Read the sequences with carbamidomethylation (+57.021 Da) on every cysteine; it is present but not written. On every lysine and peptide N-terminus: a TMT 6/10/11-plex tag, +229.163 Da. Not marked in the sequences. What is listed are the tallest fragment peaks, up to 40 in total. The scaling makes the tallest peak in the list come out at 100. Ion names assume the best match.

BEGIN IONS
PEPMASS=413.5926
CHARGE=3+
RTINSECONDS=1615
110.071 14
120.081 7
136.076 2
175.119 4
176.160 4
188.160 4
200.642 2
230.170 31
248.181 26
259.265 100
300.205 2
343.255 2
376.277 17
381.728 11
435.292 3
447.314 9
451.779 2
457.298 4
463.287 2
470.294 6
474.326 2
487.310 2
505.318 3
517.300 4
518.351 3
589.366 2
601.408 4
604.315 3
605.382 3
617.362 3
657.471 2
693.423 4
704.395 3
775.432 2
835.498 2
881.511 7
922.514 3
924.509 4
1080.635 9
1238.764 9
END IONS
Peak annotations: 376.277 y1, 447.314 y2, 518.351 y3, 605.382 y4, 470.294 b2-NH3, 617.362 b3-NH3, 704.395 b4-NH3, 775.432 b5-NH3, 1238.764 parent, 120.081 imm. F, 230.170 cleaved tag
Top candidate: RTFSAAK (prob. 0.99)
Formula: C50[13C]8H97N13[15N]2O14; Intensity explained: 29%; Cleavages seen: 4 of 6; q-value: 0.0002; Protein match: Putative ribosomal RNA large subunit methyltransferase YwbD (ywbD, P39587); Position in protein: 310-316; Taxon: Bacillus subtilis; Precursor neutral mass: 1237.756 Da; Order not shown by the fragments: R1-F3

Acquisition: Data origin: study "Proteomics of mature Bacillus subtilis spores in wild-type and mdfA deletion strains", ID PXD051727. Source species: Bacillus subtilis PY79. Experimental condition: strain: PY79; material: mature spores; extract: high pH reversed-phase peptide fraction; fraction: 7. Digestion of the proteins employed trypsin. The instrument was Orbitrap Fusion.